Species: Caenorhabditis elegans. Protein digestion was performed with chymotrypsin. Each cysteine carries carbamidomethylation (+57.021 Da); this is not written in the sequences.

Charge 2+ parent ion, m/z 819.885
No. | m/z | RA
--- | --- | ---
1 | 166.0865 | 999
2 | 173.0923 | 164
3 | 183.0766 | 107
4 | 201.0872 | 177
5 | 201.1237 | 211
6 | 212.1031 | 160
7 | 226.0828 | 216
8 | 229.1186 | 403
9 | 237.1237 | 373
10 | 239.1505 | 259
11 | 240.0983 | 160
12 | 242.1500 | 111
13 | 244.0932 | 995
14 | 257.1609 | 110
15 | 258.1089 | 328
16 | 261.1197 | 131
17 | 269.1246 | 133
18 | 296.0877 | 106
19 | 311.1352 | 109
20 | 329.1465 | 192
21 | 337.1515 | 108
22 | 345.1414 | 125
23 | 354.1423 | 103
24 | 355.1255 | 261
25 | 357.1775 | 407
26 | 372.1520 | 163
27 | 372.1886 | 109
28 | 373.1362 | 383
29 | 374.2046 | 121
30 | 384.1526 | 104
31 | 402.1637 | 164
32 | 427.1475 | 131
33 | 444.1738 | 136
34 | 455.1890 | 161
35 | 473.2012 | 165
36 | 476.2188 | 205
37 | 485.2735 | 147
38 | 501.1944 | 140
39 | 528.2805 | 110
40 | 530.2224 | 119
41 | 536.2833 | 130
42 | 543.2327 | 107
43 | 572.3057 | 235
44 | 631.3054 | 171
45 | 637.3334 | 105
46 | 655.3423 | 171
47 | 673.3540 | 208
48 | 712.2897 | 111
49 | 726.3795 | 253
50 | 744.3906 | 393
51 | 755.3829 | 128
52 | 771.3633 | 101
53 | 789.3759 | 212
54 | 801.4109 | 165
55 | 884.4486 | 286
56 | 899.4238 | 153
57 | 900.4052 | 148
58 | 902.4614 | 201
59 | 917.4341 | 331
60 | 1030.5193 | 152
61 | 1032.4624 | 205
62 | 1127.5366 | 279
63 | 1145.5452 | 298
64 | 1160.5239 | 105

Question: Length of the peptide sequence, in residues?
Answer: The peptide has 15 residues.

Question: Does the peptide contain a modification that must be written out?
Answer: No, there is none to report.

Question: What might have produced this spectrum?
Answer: IDQKSTAGTQDQEAF [firm, 99%]

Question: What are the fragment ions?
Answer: 166.0865 is y1, 173.0923 is TA internal, 183.0766 is EA-H2O internal, 201.0872 is EA internal, 201.1237 is a2, 229.1186 is b2, 237.1237 is y2, 240.0983 is QE-H2O internal, 244.0932 is DQ internal, 257.1609 is QK internal, 258.1089 is QE internal, 311.1352 is QEA-H2O internal, 329.1465 is QEA internal, 345.1414 is TQD internal, 355.1255 is DQE-H2O internal, 357.1775 is b3, 372.1520 is QDQ internal, 372.1886 is DQK internal, 373.1362 is DQE internal, 402.1637 is GTQD internal, 444.1738 is DQEA internal, 473.2012 is TQDQ internal, 476.2188 is y4-H2O, 485.2735 is b4, 501.1944 is QDQE internal, 572.3057 is b5, 655.3423 is b6-H2O, 673.3540 is b6, 726.3795 is b7-H2O, 744.3906 is b7, 801.4109 is b8, 884.4486 is b9-H2O, 902.4614 is b9, 1030.5193 is b10, 1127.5366 is b11-H2O, 1145.5452 is b11

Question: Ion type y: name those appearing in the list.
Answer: y1 and y2.

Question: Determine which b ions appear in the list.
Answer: b2, b3, b4, b5, b6, b7, b8, b9, b10 and b11.